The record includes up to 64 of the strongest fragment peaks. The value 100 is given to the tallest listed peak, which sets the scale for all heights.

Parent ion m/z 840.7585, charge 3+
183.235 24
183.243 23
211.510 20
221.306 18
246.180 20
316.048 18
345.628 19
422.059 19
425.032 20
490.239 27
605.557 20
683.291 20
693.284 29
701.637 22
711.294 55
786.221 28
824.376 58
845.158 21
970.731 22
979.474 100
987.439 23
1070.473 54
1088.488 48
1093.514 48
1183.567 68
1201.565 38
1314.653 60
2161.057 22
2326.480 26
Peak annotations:
- 246.180: y2
- 979.474: y8
- 490.239: y8(2+)
- 1093.514: y9
- 711.294: b6
- 824.376: b7
- 987.439: b8
- 1088.488: b9
- 1201.565: b10
- 1314.653: b11
- 693.284: b6-H2O
- 1070.473: b9-H2O
- 1183.567: b10-H2O
Proposed sequence: DDELTHIYTLILNPDQTYEVK 90%
Elemental formula: C113H174N26O39; Error: +4.2 ppm; Explained intensity: 65%; Bond coverage: 9 of 20; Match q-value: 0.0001

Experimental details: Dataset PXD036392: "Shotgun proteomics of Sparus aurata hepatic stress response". The sample under study is from Sparus aurata. Experimental condition: material: liver; trial: net handling; time: 45 days. For digestion, trypsin was used. Note that the instrument was Q Exactive.